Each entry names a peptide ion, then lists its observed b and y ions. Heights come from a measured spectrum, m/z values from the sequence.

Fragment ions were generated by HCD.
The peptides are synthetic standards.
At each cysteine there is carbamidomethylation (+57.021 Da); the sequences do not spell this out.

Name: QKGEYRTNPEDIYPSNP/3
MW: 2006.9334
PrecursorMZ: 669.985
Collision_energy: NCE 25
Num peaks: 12
116.071 601 y1
230.114 121 y2
317.146 26 y3
414.198 233 y4
577.262 40 y5
659.805 111 b11++
716.347 419 b12++
797.878 999 b13++
846.405 56 b14++
889.921 143 b15++
946.942 323 b16++
1431.686 30 b12

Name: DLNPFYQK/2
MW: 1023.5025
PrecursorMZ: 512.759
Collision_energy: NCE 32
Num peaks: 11
147.113 174 y1
229.118 455 b2
275.171 137 y2
341.682 201 y5++
343.161 133 b3
398.703 31 y6++
438.235 312 y3
440.214 14 b4
585.303 143 y4
682.356 999 y5
796.399 401 y6

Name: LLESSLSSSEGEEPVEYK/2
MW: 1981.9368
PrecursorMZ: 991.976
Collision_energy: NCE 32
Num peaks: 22
147.113 89 y1
227.175 481 b2
310.176 250 y2
356.218 155 b3
439.219 152 y3
443.250 61 b4
530.282 97 b5
635.340 999 y5
643.366 27 b6
764.383 180 y6
893.425 57 y7
950.447 321 y8
1079.489 134 y9
1090.526 20 b11
1166.521 295 y10
1253.553 396 y11
1340.585 664 y12
1348.611 20 b13
1453.669 200 y13
1540.701 145 y14
1627.733 140 y15
1756.776 56 y16

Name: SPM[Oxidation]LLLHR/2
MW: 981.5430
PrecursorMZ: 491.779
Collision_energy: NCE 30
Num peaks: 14
175.119 552 y1
185.092 217 b2
312.178 320 y2
332.127 113 b3
399.736 251 y6++
425.262 602 y3
445.212 186 b4
448.263 999 y7++
538.346 699 y4
558.296 84 b5
651.430 776 y5
671.380 21 b6
798.465 362 y6
808.439 23 b7

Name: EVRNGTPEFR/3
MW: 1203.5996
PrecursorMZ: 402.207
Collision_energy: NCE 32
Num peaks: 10
175.119 388 y1
274.645 314 y4++
322.187 585 y2
385.219 50 b3
451.230 358 y3
488.752 37 y8++
499.262 32 b4
548.283 999 y4
556.284 108 b5
657.331 70 b6

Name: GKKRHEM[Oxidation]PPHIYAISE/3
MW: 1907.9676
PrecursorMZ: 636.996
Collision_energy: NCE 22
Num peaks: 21
148.060 339 y1
186.124 10 b2
235.092 940 y2
348.177 71 y3
368.714 8 b6++
419.214 27 y4
442.232 21 b7++
470.320 5 b4
607.379 5 b5
607.814 65 b10++
664.356 98 b11++
695.361 7 y6
720.335 4 y12++
745.888 98 b12++
781.406 325 b13++
798.385 5 y13++
837.948 999 b14++
862.433 12 y14++
881.464 241 b15++
883.457 7 b7
1026.526 4 y9

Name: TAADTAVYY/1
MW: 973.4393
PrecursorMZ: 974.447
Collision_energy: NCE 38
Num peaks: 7
173.092 999 b2
182.081 27 y1
244.129 269 b3
345.145 92 y2
359.156 697 b4
460.204 168 b5
531.241 157 b6

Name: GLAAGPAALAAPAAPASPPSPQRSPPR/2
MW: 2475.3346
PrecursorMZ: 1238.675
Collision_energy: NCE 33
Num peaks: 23
175.119 447 y1
242.150 175 b3
313.187 136 b4
369.224 999 y3
456.257 377 y4
538.298 245 b7
609.336 427 b8
687.368 179 y13++
722.420 330 b9
793.457 401 b10
806.931 615 y16++
842.450 251 y17++
864.494 403 b11
1032.584 194 b13
1054.074 490 y22++
1054.566 203 b24++
1082.585 287 y23++
1103.621 171 b14
1118.103 323 y24++
1118.607 616 y10
1153.622 239 y25++
1373.728 355 y13
1612.855 427 y16

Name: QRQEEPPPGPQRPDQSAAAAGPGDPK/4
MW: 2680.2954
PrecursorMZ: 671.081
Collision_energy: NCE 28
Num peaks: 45
147.113 17 y1
244.166 215 y2
257.137 7 y5++
285.167 5 b2
285.648 5 y6++
321.166 5 y7++
336.159 47 b5++
356.685 5 y8++
384.685 225 b6++
392.203 5 y9++
413.226 6 b3
433.212 125 b7++
481.738 20 b8++
510.249 15 b9++
513.267 46 y5
542.268 30 b4
554.945 7 y17+++
570.288 119 y6
606.303 35 y19+++
633.642 19 b17+++
638.654 101 y20+++
641.325 83 y7
657.321 24 b18+++
671.005 309 y21+++
671.311 999 b5
700.855 9 b12++
712.362 55 y8
768.363 66 b6
783.387 44 y16++
783.400 44 y9
806.895 12 b14++
831.913 40 y17++
860.424 44 y18++
870.924 13 b15++
908.950 254 y19++
914.440 37 b16++
941.469 12 y11
949.959 55 b17++
957.477 71 y20++
985.477 113 b18++
1006.003 9 y21++
1019.490 18 b9
1020.996 29 b19++
1056.515 12 b20++
1069.527 8 y12